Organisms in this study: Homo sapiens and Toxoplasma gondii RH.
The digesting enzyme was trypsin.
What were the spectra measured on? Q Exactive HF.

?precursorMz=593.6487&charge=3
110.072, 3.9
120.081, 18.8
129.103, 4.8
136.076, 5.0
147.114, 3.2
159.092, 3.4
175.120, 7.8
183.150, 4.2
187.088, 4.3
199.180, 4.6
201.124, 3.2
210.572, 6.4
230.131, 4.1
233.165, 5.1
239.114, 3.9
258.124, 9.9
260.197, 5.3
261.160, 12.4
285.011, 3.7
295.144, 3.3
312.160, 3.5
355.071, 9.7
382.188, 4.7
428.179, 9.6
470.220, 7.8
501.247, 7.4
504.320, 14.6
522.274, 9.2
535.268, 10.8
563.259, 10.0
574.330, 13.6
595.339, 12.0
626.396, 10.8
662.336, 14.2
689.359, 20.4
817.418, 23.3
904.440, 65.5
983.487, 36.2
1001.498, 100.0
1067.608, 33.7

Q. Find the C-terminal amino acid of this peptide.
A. Arginine, i.e. R.

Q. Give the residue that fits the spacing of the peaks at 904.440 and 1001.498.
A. The residue matching the gap of 97.058 is proline (P), residue mass 97.053.

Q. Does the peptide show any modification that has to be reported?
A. None to report.

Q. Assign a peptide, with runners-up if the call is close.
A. AWIFFLPSQDANTIR
Posterior probability: 0.99

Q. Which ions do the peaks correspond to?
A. y1 175.120, y5 574.330, y6 689.359, y7 817.418, y8 904.440, y9 1001.498, y9^2 501.247, b2 258.124, y9-18 983.487, a2 230.131, internal IF-28 233.165, internal IF 261.160, internal FF 295.144, internal PSQD 428.179, imm(F) 120.081, imm(W) 159.092

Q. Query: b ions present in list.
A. b2.

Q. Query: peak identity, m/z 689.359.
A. m/z 689.359 corresponds to y6, i.e. the last 6 residues (DANTIR), charge 1+.

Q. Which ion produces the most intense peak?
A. m/z 1001.498 corresponds to y9, i.e. the last 9 residues (PSQDANTIR), charge 1+.